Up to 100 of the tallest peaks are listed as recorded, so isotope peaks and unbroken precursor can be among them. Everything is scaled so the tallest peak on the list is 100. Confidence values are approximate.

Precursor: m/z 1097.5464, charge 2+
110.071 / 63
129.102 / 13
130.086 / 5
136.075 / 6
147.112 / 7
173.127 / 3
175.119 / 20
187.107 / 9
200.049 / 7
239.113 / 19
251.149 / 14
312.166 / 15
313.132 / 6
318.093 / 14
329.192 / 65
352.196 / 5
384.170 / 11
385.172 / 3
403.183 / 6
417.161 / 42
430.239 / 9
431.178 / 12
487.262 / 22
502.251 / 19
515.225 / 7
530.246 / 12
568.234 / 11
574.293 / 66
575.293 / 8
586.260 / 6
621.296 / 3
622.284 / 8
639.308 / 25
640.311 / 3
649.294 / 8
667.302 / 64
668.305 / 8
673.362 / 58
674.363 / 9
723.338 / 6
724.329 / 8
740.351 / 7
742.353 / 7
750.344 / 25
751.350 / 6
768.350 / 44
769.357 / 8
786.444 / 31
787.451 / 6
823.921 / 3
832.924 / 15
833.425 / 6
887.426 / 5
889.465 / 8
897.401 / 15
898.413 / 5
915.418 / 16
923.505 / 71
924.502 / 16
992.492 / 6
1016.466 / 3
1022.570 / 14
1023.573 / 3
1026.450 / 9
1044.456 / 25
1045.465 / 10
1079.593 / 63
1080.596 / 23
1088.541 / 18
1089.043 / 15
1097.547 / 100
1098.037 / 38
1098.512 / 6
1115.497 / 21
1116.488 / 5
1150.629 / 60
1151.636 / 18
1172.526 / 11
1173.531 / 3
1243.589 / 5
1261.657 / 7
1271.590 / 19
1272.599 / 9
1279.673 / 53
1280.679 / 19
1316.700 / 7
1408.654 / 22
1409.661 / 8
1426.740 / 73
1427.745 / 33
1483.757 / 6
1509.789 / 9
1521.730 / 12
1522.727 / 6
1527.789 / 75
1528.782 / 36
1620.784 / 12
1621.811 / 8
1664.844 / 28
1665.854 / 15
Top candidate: VSDDIHTFEAGVHIVSGTPGR (99%)
PTMs: none
Molecular formula: C95H148N28O32
Theoretical neutral mass: 2193.0814 Da
Cleavages seen: 17 of 20
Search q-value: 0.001
Precursor neutral mass: 2193.078 Da
Stretches of unproven order: V1-S2, P19-G20
Fragment annotation:
110.071,imm. H
175.119,y1
187.107,b2
239.113,HT internal
251.149,IH internal
312.166,y3-NH3
318.093,SDD internal
329.192,y3
352.196,IHT internal
417.161,b4
430.239,y4
431.178,SDDI internal
487.262,y5
502.251,a5
515.225,HTFE internal
530.246,b5
574.293,y6
575.293,y6 iso1
639.308,a6
640.311,a6 iso1
649.294,b6-H2O
667.302,b6
668.305,b6 iso1
673.362,y7
674.363,y7 iso1
740.351,a7
750.344,b7-H2O
751.350,b7-H2O iso1
768.350,b7
769.357,b7 iso1
786.444,y8
787.451,y8 iso1
823.921,y16-H2O(2+)
832.924,y16(2+)
833.425,y16(2+) iso1
887.426,a8
889.465,y17(2+)
897.401,b8-H2O
915.418,b8
923.505,y9
924.502,y9 iso1
1016.466,a9
1022.570,y10
1023.573,y10 iso1
1026.450,b9-H2O
1044.456,b9
1045.465,b9 iso1
1079.593,y11
1080.596,y11 iso1
1088.541,prec-H2O(2+)
1089.043,prec-H2O(2+) iso1
1097.547,prec(2+)
1115.497,b10
1150.629,y12
1151.636,y12 iso1
1172.526,b11
1173.531,b11 iso1
1243.589,a12
1261.657,y13-H2O
1271.590,b12
1272.599,b12 iso1
1279.673,y13
1280.679,y13 iso1
1408.654,b13
1409.661,b13 iso1
1426.740,y14
1427.745,y14 iso1
1509.789,y15-H2O
1521.730,b14
1522.727,b14 iso1
1527.789,y15
1528.782,y15 iso1
1620.784,b15
1664.844,y16
1665.854,y16 iso1

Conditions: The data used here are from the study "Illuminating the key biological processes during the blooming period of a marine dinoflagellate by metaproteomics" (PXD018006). Sample from Prorocentrum donghaiense. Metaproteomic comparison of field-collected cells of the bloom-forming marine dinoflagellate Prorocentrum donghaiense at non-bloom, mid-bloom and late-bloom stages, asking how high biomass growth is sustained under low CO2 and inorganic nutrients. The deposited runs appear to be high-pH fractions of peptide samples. Experimental condition: material: cells (field phytoplankton); setting: coastal sea, dinoflagellate bloom area; extract: tryptic peptides, high-pH reversed-phase fraction. The digestion used trypsin. Instrument: Q Exactive HF; fragmentation: HCD.